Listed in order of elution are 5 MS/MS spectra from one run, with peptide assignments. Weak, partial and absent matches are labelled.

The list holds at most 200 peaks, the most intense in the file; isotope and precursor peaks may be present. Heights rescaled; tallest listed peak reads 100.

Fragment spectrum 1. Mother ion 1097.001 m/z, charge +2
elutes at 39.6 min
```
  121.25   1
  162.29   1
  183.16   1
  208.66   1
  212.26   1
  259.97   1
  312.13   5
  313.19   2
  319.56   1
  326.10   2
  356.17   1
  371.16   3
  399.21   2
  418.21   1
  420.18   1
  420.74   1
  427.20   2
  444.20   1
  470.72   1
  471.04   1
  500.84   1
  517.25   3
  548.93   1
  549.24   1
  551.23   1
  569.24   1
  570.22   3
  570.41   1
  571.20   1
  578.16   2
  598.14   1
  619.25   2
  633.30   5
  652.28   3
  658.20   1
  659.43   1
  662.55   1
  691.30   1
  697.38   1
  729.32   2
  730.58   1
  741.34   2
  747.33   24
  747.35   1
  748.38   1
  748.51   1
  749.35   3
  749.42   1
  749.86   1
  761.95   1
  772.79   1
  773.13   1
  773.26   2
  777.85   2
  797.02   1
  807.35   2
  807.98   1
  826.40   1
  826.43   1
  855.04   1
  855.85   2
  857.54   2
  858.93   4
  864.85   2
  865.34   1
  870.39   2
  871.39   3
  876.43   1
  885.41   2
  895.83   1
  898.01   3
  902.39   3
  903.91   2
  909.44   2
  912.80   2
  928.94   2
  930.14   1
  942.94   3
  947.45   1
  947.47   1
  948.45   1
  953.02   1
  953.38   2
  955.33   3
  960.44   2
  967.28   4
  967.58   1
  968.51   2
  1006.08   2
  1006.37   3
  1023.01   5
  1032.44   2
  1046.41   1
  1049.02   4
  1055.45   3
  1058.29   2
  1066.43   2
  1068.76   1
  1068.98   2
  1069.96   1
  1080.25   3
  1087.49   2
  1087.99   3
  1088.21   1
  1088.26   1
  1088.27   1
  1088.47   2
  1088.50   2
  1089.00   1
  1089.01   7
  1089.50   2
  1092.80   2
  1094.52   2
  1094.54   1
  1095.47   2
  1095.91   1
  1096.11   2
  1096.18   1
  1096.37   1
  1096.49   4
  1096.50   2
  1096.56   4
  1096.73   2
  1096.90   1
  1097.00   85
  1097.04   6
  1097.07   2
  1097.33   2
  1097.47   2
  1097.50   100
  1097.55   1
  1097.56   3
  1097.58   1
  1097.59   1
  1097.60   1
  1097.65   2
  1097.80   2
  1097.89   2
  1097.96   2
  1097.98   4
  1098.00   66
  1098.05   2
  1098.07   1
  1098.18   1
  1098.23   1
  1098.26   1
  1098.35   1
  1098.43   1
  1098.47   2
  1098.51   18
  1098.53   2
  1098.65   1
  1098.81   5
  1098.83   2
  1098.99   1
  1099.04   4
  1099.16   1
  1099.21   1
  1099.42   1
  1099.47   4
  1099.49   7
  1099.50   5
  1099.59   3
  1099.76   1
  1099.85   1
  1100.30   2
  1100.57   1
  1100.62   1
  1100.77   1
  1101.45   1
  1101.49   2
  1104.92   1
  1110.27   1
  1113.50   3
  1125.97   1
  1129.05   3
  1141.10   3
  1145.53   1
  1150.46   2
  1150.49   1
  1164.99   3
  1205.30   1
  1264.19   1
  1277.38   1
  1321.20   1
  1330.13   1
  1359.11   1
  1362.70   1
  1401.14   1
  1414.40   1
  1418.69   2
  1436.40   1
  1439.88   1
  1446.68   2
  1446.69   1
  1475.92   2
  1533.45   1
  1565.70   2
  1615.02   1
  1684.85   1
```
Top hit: [Acetyl]-AK[GG]AQWENDFSIPTESGEK
Est. probability: 99%
Fragment ions:
y7	747.33
b8	1099.49
y6-NH3	633.30
prec-H2O++	1087.99
b3	427.20
y10	1094.52
y7-H2O	729.32
a3	399.21
b5	741.34
b11	1446.68
b6	870.39
a11	1418.69
y4	420.18
y5	549.24
y9	947.47
b2	356.17
y9 isotope	948.45

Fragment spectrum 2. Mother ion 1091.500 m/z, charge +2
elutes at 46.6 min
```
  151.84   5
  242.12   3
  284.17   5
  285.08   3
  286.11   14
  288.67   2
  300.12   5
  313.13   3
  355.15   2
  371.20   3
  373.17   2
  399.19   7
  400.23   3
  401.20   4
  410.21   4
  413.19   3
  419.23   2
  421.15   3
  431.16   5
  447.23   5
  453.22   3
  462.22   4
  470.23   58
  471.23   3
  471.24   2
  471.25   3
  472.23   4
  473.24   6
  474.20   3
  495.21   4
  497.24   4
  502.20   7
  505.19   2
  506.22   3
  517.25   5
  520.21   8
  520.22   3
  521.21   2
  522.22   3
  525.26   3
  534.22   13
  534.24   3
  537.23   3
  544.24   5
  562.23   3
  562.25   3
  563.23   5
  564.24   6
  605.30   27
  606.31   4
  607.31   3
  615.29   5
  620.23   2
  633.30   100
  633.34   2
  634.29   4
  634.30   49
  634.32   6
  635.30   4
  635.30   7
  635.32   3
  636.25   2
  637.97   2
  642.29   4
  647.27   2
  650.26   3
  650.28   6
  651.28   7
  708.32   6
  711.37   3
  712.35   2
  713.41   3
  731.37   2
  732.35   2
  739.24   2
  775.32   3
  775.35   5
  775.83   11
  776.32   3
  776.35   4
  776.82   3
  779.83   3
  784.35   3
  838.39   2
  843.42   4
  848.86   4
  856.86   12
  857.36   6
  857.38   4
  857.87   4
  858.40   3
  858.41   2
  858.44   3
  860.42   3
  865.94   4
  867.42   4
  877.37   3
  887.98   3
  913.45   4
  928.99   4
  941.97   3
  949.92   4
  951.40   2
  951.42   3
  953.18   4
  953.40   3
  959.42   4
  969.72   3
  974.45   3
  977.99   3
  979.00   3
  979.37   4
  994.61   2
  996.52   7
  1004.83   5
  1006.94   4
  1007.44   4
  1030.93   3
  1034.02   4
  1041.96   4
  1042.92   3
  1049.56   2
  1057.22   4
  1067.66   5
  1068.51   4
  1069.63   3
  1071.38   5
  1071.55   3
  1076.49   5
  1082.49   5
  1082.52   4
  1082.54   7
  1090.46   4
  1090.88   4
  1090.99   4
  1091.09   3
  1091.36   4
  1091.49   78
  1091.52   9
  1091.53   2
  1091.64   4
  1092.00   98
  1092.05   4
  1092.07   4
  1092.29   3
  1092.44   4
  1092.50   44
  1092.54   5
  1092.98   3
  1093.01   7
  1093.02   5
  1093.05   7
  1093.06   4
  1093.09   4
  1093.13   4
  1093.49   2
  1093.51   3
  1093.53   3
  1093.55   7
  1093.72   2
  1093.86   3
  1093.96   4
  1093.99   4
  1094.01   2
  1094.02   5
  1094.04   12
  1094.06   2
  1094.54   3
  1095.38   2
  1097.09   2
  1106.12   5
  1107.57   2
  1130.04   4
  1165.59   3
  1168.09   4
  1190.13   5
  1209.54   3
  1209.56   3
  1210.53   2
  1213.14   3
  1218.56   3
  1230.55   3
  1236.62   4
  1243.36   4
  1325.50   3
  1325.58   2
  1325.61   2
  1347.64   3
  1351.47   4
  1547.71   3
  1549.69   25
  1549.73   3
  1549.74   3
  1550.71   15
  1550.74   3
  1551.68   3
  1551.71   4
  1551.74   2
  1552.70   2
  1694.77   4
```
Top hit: VADIAYPGADPFEWSSEEAK
Est. probability: 90%
Fragment ions:
b6	633.30
b5	470.23
a6 or y10++	605.30
y14	1549.69
b3	286.11
y15++	856.86
y14++	775.83
b4	399.19
y6	650.28
y5	563.23
b6-H2O	615.29
y10	1209.56
a4	371.20
b5 isotope	471.23
y10 isotope	1210.53

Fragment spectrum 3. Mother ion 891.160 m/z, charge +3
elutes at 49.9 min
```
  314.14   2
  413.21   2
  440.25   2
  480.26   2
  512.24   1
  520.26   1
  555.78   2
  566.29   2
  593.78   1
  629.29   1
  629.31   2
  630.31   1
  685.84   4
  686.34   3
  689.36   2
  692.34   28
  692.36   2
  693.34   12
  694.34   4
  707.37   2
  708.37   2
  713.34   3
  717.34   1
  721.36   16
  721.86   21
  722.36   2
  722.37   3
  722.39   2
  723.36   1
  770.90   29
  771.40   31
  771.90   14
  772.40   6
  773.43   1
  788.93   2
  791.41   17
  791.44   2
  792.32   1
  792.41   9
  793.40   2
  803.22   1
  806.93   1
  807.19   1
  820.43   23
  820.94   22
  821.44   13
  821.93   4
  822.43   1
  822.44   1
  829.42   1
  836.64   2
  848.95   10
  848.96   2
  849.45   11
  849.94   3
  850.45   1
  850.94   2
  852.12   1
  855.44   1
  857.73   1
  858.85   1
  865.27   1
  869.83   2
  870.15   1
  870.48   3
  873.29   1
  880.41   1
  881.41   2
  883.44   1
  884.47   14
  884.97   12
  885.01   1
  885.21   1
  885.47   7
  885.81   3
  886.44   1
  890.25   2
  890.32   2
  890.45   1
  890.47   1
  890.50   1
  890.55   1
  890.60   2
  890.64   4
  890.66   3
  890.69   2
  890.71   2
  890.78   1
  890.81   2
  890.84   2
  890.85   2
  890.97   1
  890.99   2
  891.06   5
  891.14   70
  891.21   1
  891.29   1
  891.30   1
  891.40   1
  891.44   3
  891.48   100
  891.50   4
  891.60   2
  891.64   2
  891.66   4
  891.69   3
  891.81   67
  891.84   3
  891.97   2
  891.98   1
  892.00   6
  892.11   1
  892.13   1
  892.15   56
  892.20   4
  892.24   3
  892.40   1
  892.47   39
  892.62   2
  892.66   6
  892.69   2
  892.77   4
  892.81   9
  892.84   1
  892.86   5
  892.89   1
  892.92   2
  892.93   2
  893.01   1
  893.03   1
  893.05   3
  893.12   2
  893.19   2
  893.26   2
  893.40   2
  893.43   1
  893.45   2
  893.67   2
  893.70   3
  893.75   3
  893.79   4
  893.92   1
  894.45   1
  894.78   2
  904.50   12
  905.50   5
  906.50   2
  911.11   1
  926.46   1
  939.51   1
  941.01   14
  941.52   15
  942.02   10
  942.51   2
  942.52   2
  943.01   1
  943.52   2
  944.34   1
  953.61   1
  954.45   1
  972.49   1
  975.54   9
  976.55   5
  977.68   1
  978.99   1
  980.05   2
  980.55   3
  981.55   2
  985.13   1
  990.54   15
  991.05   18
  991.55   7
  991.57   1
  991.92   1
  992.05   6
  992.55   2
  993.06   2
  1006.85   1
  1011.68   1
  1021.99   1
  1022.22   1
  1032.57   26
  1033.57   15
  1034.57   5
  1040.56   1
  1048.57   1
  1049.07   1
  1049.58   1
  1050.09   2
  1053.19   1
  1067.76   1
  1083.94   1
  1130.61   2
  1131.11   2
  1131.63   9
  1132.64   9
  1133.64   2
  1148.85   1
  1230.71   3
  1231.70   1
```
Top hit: IAEVYHGRLAM[Oxidation]LAVVGALVPDYLGK
Est. probability: 99%
Fragment ions:
b14++	771.40
y6	692.34
y10	1032.57
b15++	820.43
b13++	721.86
b19++	991.05
y7	791.41
b18++	941.52
y10 isotope	1033.57
b17++	884.47
y8	904.50
b16++	849.45
y11	1131.63
y9	975.54
y9 isotope	976.55
y8 isotope	905.50
b12++	685.84
y19++	980.55
b6	713.34
y12	1230.71
y4	480.26
b3	314.14
b4	413.21
b8	926.46
y12 isotope	1231.70

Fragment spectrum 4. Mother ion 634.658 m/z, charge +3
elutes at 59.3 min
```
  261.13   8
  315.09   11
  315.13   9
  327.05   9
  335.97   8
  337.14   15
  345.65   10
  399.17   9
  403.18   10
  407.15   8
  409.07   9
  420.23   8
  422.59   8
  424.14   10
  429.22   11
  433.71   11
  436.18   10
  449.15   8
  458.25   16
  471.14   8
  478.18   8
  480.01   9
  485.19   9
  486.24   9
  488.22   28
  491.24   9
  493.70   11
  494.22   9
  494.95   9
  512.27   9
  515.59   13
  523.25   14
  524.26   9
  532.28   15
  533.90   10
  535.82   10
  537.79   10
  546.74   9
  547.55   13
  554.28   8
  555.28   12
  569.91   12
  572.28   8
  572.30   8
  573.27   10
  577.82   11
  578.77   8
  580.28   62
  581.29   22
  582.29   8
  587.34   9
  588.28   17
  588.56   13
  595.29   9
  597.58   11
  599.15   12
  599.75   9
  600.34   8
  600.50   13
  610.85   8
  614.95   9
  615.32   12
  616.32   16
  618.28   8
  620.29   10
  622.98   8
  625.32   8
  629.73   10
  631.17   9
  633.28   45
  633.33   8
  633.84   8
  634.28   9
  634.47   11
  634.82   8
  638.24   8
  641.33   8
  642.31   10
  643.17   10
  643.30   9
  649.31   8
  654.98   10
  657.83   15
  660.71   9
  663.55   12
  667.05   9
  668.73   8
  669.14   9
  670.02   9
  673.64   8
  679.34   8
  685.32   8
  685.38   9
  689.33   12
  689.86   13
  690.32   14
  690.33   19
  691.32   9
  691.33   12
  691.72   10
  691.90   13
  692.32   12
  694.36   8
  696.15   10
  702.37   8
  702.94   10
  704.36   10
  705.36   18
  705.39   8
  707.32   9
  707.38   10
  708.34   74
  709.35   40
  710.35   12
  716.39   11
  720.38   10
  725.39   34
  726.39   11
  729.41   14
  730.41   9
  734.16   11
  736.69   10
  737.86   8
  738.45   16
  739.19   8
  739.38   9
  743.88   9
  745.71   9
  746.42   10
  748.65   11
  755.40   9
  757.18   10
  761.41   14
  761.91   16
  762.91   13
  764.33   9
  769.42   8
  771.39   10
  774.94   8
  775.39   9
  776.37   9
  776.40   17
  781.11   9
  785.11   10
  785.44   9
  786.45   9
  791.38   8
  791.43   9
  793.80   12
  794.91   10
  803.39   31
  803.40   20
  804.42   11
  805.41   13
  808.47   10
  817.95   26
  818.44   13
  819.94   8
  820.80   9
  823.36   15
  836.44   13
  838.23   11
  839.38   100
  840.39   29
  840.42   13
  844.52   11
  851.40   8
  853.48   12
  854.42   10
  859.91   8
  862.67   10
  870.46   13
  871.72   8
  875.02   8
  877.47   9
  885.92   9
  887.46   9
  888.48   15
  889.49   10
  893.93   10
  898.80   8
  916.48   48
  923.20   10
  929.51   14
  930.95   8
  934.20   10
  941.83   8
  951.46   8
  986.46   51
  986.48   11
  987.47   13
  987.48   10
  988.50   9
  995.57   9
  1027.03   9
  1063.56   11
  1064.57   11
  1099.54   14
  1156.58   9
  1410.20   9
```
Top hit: LAMLGM[Oxidation]LGLFMQGFATGK
Est. probability: 75%
Next best: LAM[Oxidation]LGMLGLFMQGFATGK (20%)
The doubt is over which residue is modified.
Fragment ions for the leading candidate:
y8	839.38
y7	708.34
y6	580.28
y9	986.46
b9	916.48
y7 isotope	709.35
b8	803.39
y8 isotope	840.39
y6 isotope	581.29
b10++	532.28
b13++ or y7-H2O	690.32
y10	1099.54
y5	523.25
b6-H2O	615.32
y9++	493.70
b4	429.22
b10	1063.56
b7	746.42
y11	1156.58

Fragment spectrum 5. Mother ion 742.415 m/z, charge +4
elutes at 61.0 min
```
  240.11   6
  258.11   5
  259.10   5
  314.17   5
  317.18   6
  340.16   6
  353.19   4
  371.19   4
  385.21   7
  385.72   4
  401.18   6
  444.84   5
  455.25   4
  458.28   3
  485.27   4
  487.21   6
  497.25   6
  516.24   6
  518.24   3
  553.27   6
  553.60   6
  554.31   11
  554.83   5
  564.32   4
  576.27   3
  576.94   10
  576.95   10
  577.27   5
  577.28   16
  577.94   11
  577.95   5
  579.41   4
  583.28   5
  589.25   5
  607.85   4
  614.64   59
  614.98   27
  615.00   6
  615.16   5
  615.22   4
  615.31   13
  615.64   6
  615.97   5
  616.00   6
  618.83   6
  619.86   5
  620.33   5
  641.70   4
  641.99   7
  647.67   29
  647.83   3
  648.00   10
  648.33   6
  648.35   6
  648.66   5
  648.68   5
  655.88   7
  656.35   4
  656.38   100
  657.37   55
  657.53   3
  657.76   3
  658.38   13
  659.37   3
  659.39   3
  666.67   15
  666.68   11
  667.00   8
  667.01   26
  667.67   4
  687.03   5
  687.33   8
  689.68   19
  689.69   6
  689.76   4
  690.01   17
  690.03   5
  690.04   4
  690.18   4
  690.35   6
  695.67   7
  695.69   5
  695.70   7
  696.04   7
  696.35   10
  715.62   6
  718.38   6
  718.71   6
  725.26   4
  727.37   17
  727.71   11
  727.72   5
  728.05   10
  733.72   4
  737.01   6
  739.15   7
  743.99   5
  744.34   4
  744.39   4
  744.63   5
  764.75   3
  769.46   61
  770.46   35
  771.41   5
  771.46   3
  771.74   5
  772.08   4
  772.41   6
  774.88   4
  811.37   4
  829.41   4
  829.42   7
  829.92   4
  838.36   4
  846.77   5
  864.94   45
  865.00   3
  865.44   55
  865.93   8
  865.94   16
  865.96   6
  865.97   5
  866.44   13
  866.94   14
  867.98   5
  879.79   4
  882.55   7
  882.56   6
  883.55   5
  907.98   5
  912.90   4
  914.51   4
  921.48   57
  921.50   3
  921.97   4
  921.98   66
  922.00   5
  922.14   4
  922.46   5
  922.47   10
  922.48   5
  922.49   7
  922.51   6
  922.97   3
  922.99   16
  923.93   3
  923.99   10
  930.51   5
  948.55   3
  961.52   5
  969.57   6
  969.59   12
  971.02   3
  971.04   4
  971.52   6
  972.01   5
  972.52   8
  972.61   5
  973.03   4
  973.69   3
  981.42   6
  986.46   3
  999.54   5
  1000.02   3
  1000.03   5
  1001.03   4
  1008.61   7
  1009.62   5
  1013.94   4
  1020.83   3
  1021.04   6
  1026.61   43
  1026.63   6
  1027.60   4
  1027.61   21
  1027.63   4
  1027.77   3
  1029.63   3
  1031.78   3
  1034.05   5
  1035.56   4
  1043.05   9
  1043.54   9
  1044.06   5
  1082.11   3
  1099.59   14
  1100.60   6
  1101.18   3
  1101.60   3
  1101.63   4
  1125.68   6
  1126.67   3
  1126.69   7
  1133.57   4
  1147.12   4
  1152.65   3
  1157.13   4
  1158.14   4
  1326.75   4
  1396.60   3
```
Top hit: MRVSEVFHARLSMLAIVGSILPELLGK
Est. probability: 90%
Fragment ions:
y6	656.38
y7	769.46
b16+++	614.64
b16++	921.48
y6 isotope	657.37
b15++	865.44
y10	1026.61
y7 isotope	770.46
b18+++	667.01
b15+++	577.28
b20++	1099.59
y9	969.59
b17+++	648.00
b19++	1043.54
y8	882.55
y11	1125.68
y3	317.18
b11	1326.75
b8	986.46
y11 isotope	1126.67

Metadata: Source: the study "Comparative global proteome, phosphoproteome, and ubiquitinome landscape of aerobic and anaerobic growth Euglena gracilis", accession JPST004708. Species of origin: Euglena gracilis. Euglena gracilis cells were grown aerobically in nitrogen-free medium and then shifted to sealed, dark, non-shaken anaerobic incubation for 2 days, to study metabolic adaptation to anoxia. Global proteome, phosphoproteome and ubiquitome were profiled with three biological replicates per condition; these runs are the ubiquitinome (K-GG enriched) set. Proteins were digested with trypsin. Low-resolution MS/MS; allow 0.5 m/z on fragment masses.